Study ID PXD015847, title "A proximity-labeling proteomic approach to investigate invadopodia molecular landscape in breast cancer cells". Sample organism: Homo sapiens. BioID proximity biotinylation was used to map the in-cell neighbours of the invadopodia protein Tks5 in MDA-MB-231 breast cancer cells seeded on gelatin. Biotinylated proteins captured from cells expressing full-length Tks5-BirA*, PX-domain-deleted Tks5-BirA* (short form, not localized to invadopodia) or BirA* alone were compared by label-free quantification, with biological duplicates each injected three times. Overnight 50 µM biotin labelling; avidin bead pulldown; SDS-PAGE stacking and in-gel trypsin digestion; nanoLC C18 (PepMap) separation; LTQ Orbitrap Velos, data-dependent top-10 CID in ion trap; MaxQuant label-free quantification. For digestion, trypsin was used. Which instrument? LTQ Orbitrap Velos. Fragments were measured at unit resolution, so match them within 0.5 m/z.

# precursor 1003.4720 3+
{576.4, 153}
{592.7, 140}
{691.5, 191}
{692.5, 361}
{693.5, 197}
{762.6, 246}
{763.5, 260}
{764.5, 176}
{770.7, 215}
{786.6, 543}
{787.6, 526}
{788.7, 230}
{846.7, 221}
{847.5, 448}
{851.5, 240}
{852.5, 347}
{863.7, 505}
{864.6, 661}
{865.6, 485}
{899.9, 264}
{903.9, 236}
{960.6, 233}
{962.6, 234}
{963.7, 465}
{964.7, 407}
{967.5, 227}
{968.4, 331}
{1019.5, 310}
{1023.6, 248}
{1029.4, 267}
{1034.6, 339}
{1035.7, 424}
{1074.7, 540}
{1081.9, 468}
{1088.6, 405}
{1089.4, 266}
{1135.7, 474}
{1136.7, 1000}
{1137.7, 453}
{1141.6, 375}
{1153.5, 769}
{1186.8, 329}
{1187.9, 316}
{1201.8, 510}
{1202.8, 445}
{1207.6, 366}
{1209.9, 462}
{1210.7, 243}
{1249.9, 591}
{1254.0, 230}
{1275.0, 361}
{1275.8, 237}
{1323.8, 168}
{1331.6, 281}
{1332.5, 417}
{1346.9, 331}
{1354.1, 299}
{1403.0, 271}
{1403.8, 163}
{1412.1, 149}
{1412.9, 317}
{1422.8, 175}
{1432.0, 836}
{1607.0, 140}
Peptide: SC(cam)VLFNC(cam)AALASQIAAEQNLDNDE(cam)GLK
Chance of being right: 25%
Other candidates: SC(cam)VLFNC(cam)AALASQIAAEQNLD(cam)NDEGLK (25%); SC(cam)VLFNC(cam)AALASQIAAEQNLDND(cam)EGLK (25%)
The fragments leave the site open.
Fragment matches (best match):
  847.5 y7
  903.9 b17 2+
  960.6 y8
  968.4 b18 2+
  1023.6 b9
  1029.4 y19 2+
  1074.7 y9
  1081.9 b20 2+
  1136.7 b10
  1137.7 b10 13C
  1201.8 y22 2+
  1202.8 y10
  1207.6 b11
  1254.0 b23 2+
  1331.6 y24 2+ or y11
  1346.9 b24 2+
  1422.8 b13
  1432.0 b26 2+
  1607.0 b15